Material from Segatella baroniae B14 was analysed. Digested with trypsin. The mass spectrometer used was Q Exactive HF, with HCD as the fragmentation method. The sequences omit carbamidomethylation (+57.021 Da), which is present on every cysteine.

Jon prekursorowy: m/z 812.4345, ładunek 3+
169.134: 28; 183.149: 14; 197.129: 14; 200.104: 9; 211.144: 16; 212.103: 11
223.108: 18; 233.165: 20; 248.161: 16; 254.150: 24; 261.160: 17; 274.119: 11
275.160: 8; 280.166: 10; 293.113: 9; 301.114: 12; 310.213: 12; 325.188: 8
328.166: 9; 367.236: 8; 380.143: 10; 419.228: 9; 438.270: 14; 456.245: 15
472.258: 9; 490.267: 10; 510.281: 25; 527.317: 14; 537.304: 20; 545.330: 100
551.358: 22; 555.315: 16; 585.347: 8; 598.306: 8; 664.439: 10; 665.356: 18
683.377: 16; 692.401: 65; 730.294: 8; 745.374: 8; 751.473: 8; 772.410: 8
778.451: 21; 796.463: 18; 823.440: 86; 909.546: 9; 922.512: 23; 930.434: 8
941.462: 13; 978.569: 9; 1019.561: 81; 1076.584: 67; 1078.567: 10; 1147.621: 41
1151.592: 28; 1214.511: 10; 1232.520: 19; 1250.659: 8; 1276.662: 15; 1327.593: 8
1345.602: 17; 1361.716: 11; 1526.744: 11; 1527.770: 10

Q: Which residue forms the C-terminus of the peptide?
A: Lysine, i.e. K.

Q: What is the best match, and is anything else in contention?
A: {"SGTPLVGAIISYEAGPVMFPTVTK": "99%"}

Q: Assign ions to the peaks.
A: internal-PV-CO (169.134), internal-PL-CO (183.149), internal-PV (197.129), internal-PL (211.144), y2+ (248.161), internal-GPV (254.150), internal-YE (293.113), internal-PLV (310.213), internal-AGPV (325.188), internal-PLVG (367.236), internal-SYE (380.143), internal-PLVGA (438.270), b5+ (456.245), y9++ (510.281), y5-H2O+ (527.317), b6-H2O+ (537.304), y5+ (545.330), internal-PLVGAI (551.358), b6+ (555.315), b8-H2O+ (665.356), b8+ (683.377), y6+ (692.401), b9-H2O+ (778.451), b9+ (796.463), y7+ (823.440), b10+ (909.546), y8+ (922.512), b11-H2O+ (978.569), y9+ (1019.561), y10+ (1076.584), y11+ (1147.621), y12+ (1276.662), y14+ (1526.744)